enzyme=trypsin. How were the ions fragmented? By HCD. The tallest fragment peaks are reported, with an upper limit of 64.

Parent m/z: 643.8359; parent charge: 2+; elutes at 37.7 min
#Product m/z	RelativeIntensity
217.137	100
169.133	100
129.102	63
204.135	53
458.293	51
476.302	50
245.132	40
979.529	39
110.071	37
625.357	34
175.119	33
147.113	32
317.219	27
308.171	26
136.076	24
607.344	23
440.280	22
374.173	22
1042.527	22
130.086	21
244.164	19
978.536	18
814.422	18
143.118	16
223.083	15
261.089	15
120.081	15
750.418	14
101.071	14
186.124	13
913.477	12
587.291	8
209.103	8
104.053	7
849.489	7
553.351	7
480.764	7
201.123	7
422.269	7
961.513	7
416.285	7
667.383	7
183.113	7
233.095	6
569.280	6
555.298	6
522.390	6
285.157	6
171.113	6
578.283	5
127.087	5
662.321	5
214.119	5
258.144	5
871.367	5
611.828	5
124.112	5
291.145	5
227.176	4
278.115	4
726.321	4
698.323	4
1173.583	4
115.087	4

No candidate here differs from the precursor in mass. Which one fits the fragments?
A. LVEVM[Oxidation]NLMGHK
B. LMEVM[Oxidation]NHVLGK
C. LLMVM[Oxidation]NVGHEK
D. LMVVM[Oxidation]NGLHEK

Answer: B, LMEVM[Oxidation]NHVLGK. Matched b and y ions per candidate: 3 for A, 14 for B, 5 for C and 5 for D.

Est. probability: 99%
Fragment matches:
- 104.053: imm M
- 110.071: imm H
- 129.102: y1-18
- 130.086: y1-17
- 147.113: y1
- 186.124: y2-18
- 204.135: y2
- 217.137: a2
- 245.132: b2
- 317.219: y3
- 374.173: b3
- 416.285: y4
- 553.351: y5
- 578.283: y10-18^2
- 587.291: y10^2
- 667.383: y6
- 814.422: y7
- 849.489: y8-64
- 871.367: b7
- 913.477: y8
- 978.536: y9-64
- 1042.527: y9
- 1173.583: y10